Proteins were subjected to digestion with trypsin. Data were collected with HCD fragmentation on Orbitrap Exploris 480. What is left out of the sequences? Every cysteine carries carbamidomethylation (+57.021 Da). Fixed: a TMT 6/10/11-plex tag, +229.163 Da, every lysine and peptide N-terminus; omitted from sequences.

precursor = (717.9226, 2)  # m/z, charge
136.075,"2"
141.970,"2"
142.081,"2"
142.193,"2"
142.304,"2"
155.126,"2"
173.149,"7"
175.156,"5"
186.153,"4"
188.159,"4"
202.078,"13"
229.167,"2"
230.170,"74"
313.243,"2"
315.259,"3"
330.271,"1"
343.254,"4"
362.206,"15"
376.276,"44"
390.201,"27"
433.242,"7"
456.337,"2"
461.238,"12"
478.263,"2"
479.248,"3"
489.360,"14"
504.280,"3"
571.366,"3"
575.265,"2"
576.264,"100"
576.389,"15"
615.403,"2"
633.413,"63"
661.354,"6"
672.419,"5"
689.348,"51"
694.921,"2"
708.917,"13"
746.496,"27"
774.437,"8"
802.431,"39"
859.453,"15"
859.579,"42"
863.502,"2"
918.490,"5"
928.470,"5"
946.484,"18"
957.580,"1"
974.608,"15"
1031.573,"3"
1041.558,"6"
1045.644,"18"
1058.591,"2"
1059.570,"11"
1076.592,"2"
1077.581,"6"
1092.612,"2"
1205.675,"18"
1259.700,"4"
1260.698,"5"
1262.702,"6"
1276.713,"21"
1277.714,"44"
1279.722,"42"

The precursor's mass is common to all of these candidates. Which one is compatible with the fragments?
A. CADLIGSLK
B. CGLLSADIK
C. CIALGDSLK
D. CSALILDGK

Option A: CADLIGSLK. How many b and y ions does each candidate match? 16 for A, 6 for B, 8 for C and 6 for D.

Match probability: 99%
Assigned peaks: b_3 576.264, tag ion 230.170, y_4 633.413, b_4 689.348, y_1 376.276, y_6 859.579, b_5 802.431, y_5 746.496, b_1 390.201, b_7 946.484, y_8 1045.644, y_7 974.608, a_1 362.206, b_6 859.453, y_3 576.389, y_2 489.360, parent-H2O++ 708.917, b_2 461.238, b_8 1059.570, a_5 774.437, a_2 433.242, b_8-H2O 1041.558, a_4 661.354, b_7-H2O 928.470, a_7 918.490, a_8 1031.573, y_4-H2O 615.403, y_7-NH3 957.580